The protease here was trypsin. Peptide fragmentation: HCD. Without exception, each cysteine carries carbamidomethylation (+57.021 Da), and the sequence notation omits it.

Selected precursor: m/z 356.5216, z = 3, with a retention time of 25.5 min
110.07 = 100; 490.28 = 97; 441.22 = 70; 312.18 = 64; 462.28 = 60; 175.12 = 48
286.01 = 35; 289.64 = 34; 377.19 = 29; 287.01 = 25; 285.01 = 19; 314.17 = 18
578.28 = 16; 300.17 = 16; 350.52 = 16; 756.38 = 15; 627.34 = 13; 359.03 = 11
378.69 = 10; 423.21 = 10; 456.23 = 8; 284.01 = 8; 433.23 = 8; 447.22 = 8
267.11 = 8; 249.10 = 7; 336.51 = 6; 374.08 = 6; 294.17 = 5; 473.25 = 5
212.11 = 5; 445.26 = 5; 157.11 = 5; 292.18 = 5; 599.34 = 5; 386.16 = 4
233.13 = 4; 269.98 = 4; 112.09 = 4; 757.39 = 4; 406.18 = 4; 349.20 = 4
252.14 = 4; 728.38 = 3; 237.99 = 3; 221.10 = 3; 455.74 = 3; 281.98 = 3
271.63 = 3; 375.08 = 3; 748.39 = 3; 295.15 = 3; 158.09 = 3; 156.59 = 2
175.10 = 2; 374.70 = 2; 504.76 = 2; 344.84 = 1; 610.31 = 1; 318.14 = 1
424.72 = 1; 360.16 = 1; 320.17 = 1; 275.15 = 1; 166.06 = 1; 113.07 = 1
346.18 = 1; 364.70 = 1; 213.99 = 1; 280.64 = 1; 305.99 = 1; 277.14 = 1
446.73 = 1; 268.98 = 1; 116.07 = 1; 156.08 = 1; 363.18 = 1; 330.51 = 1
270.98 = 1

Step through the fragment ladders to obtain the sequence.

The neutral mass calculated from the precursor m/z 356.5216 and charge 3+ is 1066.543 Da.

y-ion ladder, read starting at the C-terminus, from H2O plus a proton (19.018):
y1 175.12: +156.10 = R
y2 312.18: +137.06 = H
y3 441.22: +129.04 = E
y4 578.28: +137.06 = H
y6 748.39: +170.11 = a mass that would fit A + V, or G + L/I
Remainder from the last y ion to MH+: 319.16 = a mass that would fit R + Y

We read the b series from the N-terminus, starting from a proton (1.007):
b2 320.17: +319.16 = a mass that would fit R + Y
b3 377.19: +57.02 = G
b4 490.28: +113.09 = L/I
b5 627.34: +137.06 = H
b6 756.38: +129.04 = E
MH+ less water exceeds the last b ion by 293.16, corresponding to a mass that would fit H + R

Together the steps give (319.16 Da)GLHEHR, with each open stretch written as its mass. Each L may be isoleucine.

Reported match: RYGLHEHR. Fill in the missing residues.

RY accounts for the 319.16 gap (calc. 319.164).
The whole peptide comes to 1066.542 Da, against 1066.543 measured.

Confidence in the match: 0.99
Peak labels: y1 (175.12), y2 (312.18), y2++ (156.59), y3 (441.22), y4 (578.28), y4++ (289.64), y5++ (346.18), y6 (748.39), y6++ (374.70), y7++ (456.23), b2 (320.17), b3 (377.19), b4 (490.28), b5 (627.34), b5++ (314.17), b6 (756.38), b6++ (378.69), b7++ (447.22), y1-H2O (157.11), y1-NH3 (158.09), y2-H2O (294.17), y2-NH3 (295.15), y3-H2O (423.21), y3-H2O++ (212.11), y4-H2O++ (280.64), b3-NH3 (360.16), b4-NH3 (473.25), b5-NH3 (610.31), a2 (292.18), a3 (349.20), a4 (462.28), a5 (599.34), a6 (728.38), p-H2O+++ (350.52), internal HE-H2O (249.10), internal HE (267.11), immonium H (110.07), immonium R-NH3 (112.09)